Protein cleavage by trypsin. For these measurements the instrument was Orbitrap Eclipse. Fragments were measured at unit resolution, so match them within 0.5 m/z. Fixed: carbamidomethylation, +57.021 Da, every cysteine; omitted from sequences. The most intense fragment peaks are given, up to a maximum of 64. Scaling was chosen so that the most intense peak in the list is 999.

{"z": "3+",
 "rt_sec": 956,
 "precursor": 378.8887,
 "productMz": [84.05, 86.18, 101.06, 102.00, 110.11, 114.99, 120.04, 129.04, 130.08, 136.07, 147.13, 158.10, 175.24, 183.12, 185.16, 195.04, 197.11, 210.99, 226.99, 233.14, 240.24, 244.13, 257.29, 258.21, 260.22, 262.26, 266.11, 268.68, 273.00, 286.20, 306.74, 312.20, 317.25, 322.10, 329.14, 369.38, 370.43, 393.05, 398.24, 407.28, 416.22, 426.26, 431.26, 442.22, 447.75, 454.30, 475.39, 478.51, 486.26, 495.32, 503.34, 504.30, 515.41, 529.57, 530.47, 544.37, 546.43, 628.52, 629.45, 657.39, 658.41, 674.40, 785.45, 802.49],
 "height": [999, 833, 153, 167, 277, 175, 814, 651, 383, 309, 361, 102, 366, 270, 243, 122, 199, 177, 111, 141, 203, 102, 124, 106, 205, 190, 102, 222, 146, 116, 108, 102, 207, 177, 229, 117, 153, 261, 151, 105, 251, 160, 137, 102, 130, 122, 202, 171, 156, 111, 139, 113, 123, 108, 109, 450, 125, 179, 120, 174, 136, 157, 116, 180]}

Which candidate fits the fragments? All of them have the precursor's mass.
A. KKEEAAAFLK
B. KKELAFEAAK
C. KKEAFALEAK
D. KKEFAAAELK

KKEEAAAFLK, labeled A. The b and y ions that match come to 11 for A, 4 for B, 5 for C and 7 for D.

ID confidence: 0.99
Annotation: immonium L/I = 86.18 | a1 = 101.06 | immonium F = 120.04 | y1-H2O or b2(2+) = 129.04 | y1 = 147.13 | b2 = 257.29 | y2 = 260.22 | b6(2+) = 329.14 | y3 = 407.28 | b4 = 515.41 | b6 = 657.39